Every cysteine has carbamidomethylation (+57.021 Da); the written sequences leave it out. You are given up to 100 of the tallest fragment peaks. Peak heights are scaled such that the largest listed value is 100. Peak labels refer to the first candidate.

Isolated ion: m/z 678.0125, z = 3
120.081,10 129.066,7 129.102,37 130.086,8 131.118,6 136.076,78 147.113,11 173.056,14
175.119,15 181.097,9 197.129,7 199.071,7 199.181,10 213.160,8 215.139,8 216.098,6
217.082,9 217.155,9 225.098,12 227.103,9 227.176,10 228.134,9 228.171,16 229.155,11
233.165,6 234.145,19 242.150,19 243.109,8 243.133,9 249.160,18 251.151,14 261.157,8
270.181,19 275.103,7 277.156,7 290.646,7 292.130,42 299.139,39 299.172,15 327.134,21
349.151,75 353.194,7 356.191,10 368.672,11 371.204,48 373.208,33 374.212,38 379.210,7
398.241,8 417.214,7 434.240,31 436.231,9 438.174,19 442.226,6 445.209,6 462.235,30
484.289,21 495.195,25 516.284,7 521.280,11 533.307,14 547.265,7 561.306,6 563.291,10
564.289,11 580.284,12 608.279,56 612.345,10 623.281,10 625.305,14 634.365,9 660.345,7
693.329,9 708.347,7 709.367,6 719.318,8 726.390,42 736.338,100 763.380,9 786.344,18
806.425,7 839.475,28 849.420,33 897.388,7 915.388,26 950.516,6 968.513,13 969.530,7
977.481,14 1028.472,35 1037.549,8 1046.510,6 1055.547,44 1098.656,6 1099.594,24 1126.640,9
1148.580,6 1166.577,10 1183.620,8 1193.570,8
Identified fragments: 147.113 = y1 +K | 234.145 = y2 +S | 371.204 = y3 +H | 484.289 = y4 +L | 612.345 = y5 +Q | 726.390 = y6 +N | 839.475 = y7 +I | 968.513 = y8 +E | 1055.547 = y9 +S | 173.056 = b1 +[Carbamyl]-E | 438.174 = b3 +QH | 495.195 = b4 +G | 608.279 = b5 +L | 736.338 = b6 +Q | 368.672 = b6(2+) | 849.420 = b7 +L | 977.481 = b8 +Q | 129.102 = y1-H2O | 130.086 = y1-NH3 | 353.194 = y3-H2O | 709.367 = y6-NH3 | 1166.577 = y10-NH3 | 719.318 = b6-NH3 | 1046.510 = b9-H2O | 580.284 = a5 | 708.347 = a6 | 299.172 = int. GLQ | 356.191 = int. INQ | 379.210 = int. QLH | 436.231 = int. QHGL
Peptide matches:
1) [Carbamyl]-EQHGLQLQSEINQLHSK 99%
Calculated mass: 2031.0134 Da
Precursor mass error: +1.1 ppm
Matched intensity: 39%
Source protein: Early endosome antigen 1 (EEA1, Q15075)
Residues: 406-422
Precursor neutral mass: 2031.016 Da
Stretches of unproven order: Q2-H3

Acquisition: The sample material stems from Homo sapiens. Conditions of this sample: clinical group: histologically normal; time: adult; material: monocytes; extract: basic reversed-phase peptide fractionation; method: basic reversed-phase fractionation, LTQ Orbitrap Elite; fraction: 05. Proteins were cut into peptides with trypsin. The data were collected using HCD fragmentation.